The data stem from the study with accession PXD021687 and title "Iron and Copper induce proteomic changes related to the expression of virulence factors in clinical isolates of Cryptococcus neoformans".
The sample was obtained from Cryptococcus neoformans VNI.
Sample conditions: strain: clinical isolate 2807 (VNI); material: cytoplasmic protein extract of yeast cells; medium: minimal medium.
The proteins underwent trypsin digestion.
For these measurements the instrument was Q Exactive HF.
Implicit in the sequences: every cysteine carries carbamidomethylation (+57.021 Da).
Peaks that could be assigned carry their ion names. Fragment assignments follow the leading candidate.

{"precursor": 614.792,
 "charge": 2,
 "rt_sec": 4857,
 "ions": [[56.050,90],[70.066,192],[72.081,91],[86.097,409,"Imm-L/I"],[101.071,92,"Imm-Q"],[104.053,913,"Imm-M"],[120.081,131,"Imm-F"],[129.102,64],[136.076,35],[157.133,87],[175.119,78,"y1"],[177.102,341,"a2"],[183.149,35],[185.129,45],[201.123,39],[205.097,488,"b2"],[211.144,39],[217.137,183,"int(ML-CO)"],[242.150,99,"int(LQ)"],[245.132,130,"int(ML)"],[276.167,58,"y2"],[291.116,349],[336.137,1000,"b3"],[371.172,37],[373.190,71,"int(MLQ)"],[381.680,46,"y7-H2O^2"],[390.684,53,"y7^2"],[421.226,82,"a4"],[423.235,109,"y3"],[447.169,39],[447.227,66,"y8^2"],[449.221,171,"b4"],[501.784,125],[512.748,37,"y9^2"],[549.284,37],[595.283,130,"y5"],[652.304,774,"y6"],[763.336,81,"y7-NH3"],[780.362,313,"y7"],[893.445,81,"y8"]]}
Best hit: GFMLQGGDFTR 0.99
Modified residues: none; Calculated monoisotopic mass: 1227.5706 Da; Protein match: Peptidyl-prolyl cis-trans isomerase D (CNAG_05932, J9VS61); Precursor neutral mass: 1227.569 Da; Order not shown by the fragments: G1-F2, G7-D8